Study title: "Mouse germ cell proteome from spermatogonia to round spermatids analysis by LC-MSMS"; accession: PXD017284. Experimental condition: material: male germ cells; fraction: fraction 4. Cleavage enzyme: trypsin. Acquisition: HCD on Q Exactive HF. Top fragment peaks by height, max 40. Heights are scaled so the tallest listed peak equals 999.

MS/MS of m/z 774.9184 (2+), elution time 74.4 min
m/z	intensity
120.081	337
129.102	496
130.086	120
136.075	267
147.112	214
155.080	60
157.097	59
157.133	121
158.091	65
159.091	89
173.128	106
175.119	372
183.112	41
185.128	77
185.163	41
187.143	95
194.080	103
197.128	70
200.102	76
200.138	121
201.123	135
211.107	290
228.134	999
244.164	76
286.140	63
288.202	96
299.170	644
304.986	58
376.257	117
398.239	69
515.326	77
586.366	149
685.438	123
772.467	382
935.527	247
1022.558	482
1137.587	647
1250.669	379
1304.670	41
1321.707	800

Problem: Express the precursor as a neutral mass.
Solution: It is 1547.822 Da, since (m/z − 1.00728) × 2 gives that value.

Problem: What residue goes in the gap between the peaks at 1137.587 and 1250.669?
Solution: Observed 113.082, residue mass 113.084, matched to leucine or isoleucine (L/I).

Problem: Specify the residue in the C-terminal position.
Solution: Arginine, written R.

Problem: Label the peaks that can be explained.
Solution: 175.119 y1 +R, 288.202 y2 +I, 515.326 y4 +NL, 586.366 y5 +A, 685.438 y6 +V, 772.467 y7 +S, 935.527 y8 +Y, 1022.558 y9 +S, 1137.587 y10 +D, 1250.669 y11 +L, 1321.707 y12 +A, 228.134 b2 +VQ, 299.170 b3 +A, 158.091 y1-17, 1304.670 y12-17, 211.107 b2-17, 200.138 a2, 157.133 internal-AL-28, 185.128 internal-AL, 200.102 internal-QA, 398.239 internal-VANL, 136.075 Y immonium

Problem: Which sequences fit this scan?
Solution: VQALDSYSVANLIR, 0.99